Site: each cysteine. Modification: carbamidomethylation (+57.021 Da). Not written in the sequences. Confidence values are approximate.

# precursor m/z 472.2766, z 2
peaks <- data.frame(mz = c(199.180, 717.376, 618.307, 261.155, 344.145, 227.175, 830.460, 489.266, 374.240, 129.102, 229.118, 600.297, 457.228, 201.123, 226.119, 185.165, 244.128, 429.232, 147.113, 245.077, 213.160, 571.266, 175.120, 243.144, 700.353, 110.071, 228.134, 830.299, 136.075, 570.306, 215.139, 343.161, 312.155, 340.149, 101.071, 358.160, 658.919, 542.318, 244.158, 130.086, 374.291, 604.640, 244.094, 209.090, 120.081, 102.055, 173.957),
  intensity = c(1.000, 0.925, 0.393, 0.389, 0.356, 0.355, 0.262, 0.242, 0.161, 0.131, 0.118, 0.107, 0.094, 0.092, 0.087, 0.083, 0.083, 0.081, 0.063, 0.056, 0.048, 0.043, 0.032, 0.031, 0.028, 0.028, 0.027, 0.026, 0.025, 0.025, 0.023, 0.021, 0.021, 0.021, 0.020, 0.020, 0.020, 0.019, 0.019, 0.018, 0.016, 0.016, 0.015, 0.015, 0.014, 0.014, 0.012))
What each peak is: y1 +K 147.113, y2 +N 261.155, y3 +I 374.240, y4 +D 489.266, y5 +E 618.307, y6 +V 717.376, y7 +L 830.460, b2 +LL 227.175, y1-H2O 129.102, y1-NH3 130.086, y2-H2O 243.144, y2-NH3 244.128, y5-H2O 600.297, y6-NH3 700.353, a2 199.180, internal LV-CO 185.165, internal VE-CO 201.123, internal LV 213.160, internal IN 228.134, internal VE 229.118, internal ED 245.077, internal EDI-H2O 340.149, internal DIN 343.161, internal VED 344.145, internal EDI 358.160, internal LVED 457.228, immonium E 102.055
Match: LLVEDINK [tentative, 50%]; alternatively LLVEDLNK [tentative, 50%]

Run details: Conditions of this sample: material: cells. Protein cleavage by trypsin. Spectrometer: Orbitrap Fusion Lumos.